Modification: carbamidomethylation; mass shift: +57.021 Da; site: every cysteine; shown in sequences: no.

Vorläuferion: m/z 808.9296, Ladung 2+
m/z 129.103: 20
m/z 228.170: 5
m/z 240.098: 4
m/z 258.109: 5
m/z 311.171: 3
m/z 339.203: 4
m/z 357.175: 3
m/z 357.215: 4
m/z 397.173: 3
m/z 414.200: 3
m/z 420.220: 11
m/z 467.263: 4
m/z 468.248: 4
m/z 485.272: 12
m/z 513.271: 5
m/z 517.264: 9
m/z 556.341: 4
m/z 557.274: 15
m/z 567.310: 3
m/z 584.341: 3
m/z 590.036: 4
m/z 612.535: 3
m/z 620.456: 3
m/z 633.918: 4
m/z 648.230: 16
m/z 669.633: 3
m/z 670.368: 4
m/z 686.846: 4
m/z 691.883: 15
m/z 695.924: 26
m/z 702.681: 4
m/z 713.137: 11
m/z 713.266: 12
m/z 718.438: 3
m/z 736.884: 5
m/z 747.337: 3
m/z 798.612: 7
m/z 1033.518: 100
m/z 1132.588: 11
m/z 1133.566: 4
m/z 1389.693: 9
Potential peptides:
1. VKEQVPEHLHGSTR (99%)
Molecular formula: C69H113N23O22 | Error: +1.0 ppm | Share of listed intensity explained: 57% | Observed mass: 1615.845 Da | Order not fixed by the main ion series: V1-K2, P6-H8, G11-R14
Fragment matches: 228.170 -> b2, 240.098 -> internal-EQ-H2O, 258.109 -> internal-EQ, 339.203 -> b3-H2O, 357.175 -> internal-EQV, 357.215 -> b3, 420.220 -> y4, 467.263 -> b4-H2O, 468.248 -> b4-NH3, 485.272 -> b4, 517.264 -> y9^2+, 557.274 -> y5, 567.310 -> b5-NH3, 584.341 -> b5, 670.368 -> y6, 686.846 -> y12-NH3^2+, 1033.518 -> y9, 1132.588 -> y10, 1389.693 -> y12

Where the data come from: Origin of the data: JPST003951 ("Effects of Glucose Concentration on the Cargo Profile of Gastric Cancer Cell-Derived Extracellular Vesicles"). The sample was sourced from Mus musculus. Recorded for this sample: strain: GAN-KP gastric cancer cells; material: extracellular vesicles from conditioned medium. Digestion: trypsin. Tandem mass spectra were obtained on Q Exactive.